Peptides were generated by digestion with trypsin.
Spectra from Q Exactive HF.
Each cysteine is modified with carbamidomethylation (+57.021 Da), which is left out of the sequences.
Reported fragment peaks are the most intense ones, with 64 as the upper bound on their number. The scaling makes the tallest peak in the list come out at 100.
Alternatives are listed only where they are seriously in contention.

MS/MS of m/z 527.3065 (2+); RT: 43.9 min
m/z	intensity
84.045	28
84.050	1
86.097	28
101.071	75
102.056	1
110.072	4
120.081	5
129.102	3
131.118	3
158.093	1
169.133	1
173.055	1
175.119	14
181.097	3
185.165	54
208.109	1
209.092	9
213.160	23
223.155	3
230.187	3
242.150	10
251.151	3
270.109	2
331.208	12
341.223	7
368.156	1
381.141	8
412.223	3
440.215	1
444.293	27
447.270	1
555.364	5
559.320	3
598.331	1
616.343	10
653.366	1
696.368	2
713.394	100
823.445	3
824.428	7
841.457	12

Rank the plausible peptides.
VLQPGDLGVR (99%)

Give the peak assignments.
| m/z | ion |
|---|---|
| 713.394 | y7 |
| 101.071 | Q immonium |
| 185.165 | a2 |
| 86.097 | L/I immonium |
| 84.045 | Q-NH3 immonium |
| 444.293 | y4 |
| 213.160 | b2 |
| 175.119 | y1 |
| 841.457 | y8 |
| 331.208 | y3 |
| 242.150 | internal-LQ |
| 616.343 | y6 |
| 824.428 | y8-NH3 |
| 341.223 | b3 |
| 412.223 | y8-H2O^2 |
| 823.445 | y8-H2O |
| 559.320 | y5 |
| 270.109 | internal-PGD |
| 696.368 | y7-NH3 |
| 598.331 | y6-H2O |
| 158.093 | y1-NH3 |
| 440.215 | internal-PGDLG |
| 173.055 | internal-GD |

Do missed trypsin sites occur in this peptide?
No missed cleavages.

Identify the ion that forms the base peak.
The signal at m/z 713.394 is annotated y7: the last 7 residues (PGDLGVR), charge 1+.

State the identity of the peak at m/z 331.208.
For m/z 331.208, the assignment is y3: the last 3 residues (GVR), charge 1+.